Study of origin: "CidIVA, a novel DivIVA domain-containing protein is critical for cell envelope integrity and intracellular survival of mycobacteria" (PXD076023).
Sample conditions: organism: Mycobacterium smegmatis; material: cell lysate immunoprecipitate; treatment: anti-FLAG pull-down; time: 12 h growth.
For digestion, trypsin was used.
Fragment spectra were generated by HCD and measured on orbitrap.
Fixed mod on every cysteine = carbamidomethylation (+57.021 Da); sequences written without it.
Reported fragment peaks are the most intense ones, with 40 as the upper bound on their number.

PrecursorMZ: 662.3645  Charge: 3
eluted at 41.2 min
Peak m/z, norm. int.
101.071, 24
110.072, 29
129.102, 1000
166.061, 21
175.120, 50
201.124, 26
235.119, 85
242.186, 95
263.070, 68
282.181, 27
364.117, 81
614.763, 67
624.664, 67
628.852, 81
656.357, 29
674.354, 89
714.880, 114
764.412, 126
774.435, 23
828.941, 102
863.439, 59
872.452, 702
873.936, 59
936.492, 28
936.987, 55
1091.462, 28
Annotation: y1 (175.120) | b2 (242.186) | y18(3+) (624.664) | y12(2+) (628.852) | b12(2+) (656.357) | y7 (674.354) | y14(2+) (714.880) | y15(2+) (764.412) | y16(2+) (828.941) | y17-18(2+) (863.439) | y17(2+) (872.452) | y18(2+) (936.492) | y18(2+) isotope (936.987)
Putative peptide: LKSEVGDRVEVVGGNVATR
Confidence: 90%
Molecular formula: C83H145N27O29; Calculated mass: 1984.0702 Da; Mass error: +0.8 ppm; Share of listed intensity explained: 51%; Cleavages seen: 8 of 18; Measured neutral mass: 1984.072 Da; Order not shown by the fragments: G6-D7, R8-V12, G13-T18